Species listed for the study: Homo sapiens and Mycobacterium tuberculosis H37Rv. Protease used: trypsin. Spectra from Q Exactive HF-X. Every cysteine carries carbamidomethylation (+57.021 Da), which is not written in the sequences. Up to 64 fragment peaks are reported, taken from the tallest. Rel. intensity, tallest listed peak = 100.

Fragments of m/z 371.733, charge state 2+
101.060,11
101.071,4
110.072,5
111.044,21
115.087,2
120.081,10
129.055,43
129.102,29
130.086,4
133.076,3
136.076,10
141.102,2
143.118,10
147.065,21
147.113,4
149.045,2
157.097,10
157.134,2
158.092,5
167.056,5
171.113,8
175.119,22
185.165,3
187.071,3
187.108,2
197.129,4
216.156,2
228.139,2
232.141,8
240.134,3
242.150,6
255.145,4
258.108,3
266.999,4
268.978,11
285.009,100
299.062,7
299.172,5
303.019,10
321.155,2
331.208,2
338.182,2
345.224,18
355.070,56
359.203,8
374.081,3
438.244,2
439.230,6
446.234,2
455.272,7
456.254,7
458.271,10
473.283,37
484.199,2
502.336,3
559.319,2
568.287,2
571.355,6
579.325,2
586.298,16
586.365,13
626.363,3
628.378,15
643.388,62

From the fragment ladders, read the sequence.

The neutral mass calculated from the precursor m/z 371.733 and charge 2+ is 741.451 Da.

y series, read from the C-terminus, beginning at water plus a proton (19.018):
y1 175.119: +156.101 = R
y2 232.141: +57.022 = G
y3 345.224: +113.083 = L/I
y4 473.283: +128.059 = Q
y5 586.365: +113.082 = L/I
y6 643.388: +57.023 = G
MH+ - last y ion: 99.07 = V

The peptide assignment is VGIQLGR, for which the calculated mass is 741.450 Da. Note that the steps do not separate L from I.

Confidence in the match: 0.99
Marked peaks:
imm. Q 101.071
a2 129.102
b2 157.097
y1-NH3 158.092
y1 175.119
y2 232.141
int GIQ 299.172
y3 345.224
y4-H2O 455.272
y4-NH3 456.254
y4 473.283
y5 586.365
y6-NH3 626.363
y6 643.388